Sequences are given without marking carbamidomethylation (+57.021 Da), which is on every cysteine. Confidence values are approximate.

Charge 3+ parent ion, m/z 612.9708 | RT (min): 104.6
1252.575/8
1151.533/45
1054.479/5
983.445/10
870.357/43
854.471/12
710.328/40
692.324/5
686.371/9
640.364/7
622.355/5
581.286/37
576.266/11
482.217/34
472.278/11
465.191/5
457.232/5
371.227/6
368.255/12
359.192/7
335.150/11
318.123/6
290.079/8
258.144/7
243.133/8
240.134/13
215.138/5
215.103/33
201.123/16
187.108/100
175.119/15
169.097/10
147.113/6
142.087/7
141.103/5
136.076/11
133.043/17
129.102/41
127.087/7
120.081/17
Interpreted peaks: 175.119 [y1 +R]; 335.150 [y2 +C]; 482.217 [y3 +F]; 581.286 [y4 +V]; 710.328 [y5 +E]; 870.357 [y6 +C]; 983.445 [y7 +L]; 1054.479 [y8 +A]; 1151.533 [y9 +P]; 576.266 [y9++]; 1252.575 [y10 +T]; 215.103 [b2 +DV]; 457.232 [b4 +IE]; 686.371 [b6 +KT]; 318.123 [y2-NH3]; 465.191 [y3-NH3]; 692.324 [y5-H2O]; 187.108 [a2]; 141.103 [internal-PA-CO]; 169.097 [internal-PA]; 215.138 [internal-IE-CO]; 240.134 [internal-EK-H2O]; 243.133 [internal-IE]; 258.144 [internal-EK]; 290.079 [internal-CE]; 359.192 [internal-EKT]; 371.227 [internal-IEK]; 472.278 [internal-IEKT]; 120.081 [F immonium]; 133.043 [C(cam) immonium]
Peptide candidates:
  DVIEKTPALCEVFCR, probability 0.99
Molecular formula: C79H129N21O25S2 | Monoisotopic mass: 1835.8910 Da | Intensity explained: 81% | Bond coverage: 12 of 14 | Source protein: Glutathione hydrolase 1 proenzyme (Ggt1, Q60928) | Location: 182-196 | Measured neutral mass: 1835.891 Da | Order not fixed by the main ion series: D1-V2, I3-E4

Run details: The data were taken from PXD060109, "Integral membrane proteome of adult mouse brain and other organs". The biological source of the sample is Mus musculus. Sample conditions: genotype: wild type; material: kidney; extract: integral membrane fraction (carbonate-extracted); time: adult. For digestion, trypsin was used.